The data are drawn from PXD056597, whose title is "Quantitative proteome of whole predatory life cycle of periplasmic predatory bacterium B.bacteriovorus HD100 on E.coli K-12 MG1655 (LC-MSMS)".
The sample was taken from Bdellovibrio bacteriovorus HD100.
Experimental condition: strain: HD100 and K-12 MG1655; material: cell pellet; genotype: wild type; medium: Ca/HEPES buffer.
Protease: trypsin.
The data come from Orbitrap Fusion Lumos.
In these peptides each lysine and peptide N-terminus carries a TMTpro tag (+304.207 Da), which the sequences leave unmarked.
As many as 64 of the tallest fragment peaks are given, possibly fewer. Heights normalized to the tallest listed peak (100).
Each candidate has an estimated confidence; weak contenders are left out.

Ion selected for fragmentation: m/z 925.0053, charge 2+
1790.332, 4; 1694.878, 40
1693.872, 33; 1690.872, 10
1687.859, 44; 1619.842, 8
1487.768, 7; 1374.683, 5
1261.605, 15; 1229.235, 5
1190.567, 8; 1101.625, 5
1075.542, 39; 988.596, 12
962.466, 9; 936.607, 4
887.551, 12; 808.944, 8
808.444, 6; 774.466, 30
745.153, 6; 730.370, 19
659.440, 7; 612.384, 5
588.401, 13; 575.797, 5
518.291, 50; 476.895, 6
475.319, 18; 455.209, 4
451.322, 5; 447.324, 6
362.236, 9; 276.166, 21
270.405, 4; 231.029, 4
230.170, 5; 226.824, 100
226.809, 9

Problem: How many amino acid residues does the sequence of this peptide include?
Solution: Length: 14 residues.

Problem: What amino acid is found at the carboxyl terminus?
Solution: Arginine, symbol R.

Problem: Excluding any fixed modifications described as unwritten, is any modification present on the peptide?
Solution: No, nothing to report.

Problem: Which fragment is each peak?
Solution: 276.166 y2 +TR, 518.291 y4 +LE, 730.370 y6 +PD, 962.466 y8 +TM, 1075.542 y9 +I, 1190.567 y10 +D, 1261.605 y11 +A, 1374.683 y12 +I, 1487.768 y13 +L, 362.236 b1 +G, 475.319 b2 +L, 588.401 b3 +I, 659.440 b4 +A, 774.466 b5 +D, 887.551 b6 +I, 988.596 b7 +T, 1101.625 b8-H2O, 447.324 a2, 455.209 internal PDLE

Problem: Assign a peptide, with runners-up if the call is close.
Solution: GLIADITMPDLETR
How sure: confident, 99%
Alternative assignments: none